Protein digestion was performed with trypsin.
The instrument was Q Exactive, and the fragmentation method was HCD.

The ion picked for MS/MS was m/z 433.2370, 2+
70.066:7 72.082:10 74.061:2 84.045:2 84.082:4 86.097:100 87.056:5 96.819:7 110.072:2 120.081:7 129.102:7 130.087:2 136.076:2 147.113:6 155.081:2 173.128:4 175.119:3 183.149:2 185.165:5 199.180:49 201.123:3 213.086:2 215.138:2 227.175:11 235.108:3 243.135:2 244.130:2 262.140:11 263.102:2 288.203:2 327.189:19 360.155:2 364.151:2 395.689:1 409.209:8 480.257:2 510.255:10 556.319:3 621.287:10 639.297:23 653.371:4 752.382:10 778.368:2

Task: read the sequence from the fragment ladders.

Precursor: m/z 433.2370; charge: 2+; neutral mass: 864.459 Da.

y series (read from the C-terminus; start 19.018, water plus a proton):
y1 147.113: +128.095 = K
y2 262.140: +115.027 = D
y3 409.209: +147.069 = F
y4 510.255: +101.046 = T
y5 639.297: +129.042 = E
y6 752.382: +113.085 = L/I
Spacing between the final y ion and MH+: 113.08 = L/I

LLETFDK is the matched peptide, and its calculated mass is 864.459 Da. Telling L from I takes more than these masses.

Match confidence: near certain
Peak annotations:
74.061 → imm T
84.045 → imm E-H2O
84.082 → imm K-NH3
86.097 → imm L/I
120.081 → imm F
129.102 → y1-H2O
130.087 → y1-NH3
147.113 → y1
199.180 → a2
215.138 → int LE-CO
227.175 → b2
235.108 → int FD-CO
243.135 → int LE
244.130 → y2-H2O
262.140 → y2
263.102 → int FD
364.151 → int TFD
409.209 → y3
510.255 → y4
621.287 → y5-H2O
639.297 → y5
752.382 → y6